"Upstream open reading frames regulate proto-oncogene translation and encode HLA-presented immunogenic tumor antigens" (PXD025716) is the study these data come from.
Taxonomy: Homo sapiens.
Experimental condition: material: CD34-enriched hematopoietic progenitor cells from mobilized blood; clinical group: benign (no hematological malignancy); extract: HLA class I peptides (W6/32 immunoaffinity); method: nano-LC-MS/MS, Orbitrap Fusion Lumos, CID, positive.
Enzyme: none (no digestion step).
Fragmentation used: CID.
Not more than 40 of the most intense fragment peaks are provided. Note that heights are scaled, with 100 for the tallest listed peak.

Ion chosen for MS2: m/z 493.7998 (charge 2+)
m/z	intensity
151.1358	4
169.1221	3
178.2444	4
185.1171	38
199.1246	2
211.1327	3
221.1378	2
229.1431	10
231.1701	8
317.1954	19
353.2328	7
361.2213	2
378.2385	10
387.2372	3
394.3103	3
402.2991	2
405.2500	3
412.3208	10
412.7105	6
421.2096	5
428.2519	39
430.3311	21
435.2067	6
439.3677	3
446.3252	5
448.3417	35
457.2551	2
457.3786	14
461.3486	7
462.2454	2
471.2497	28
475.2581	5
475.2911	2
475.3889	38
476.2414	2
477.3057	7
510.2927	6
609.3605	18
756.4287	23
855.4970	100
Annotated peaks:
- y(2)+, 231.1701
- y(3)+, 378.2385
- y(4)+, 477.3057
- b(5)+, 510.2927
- b(6)+, 609.3605
- b(7)+, 756.4287
- b(8)+, 855.4970
- internal DIVF, 475.2581
Candidate sequences:
  IPADIVFVL | 0.99
Precursor mass error: +0.2 ppm | Cleavages seen: 4 of 8 | Order taken from the database: I1-I5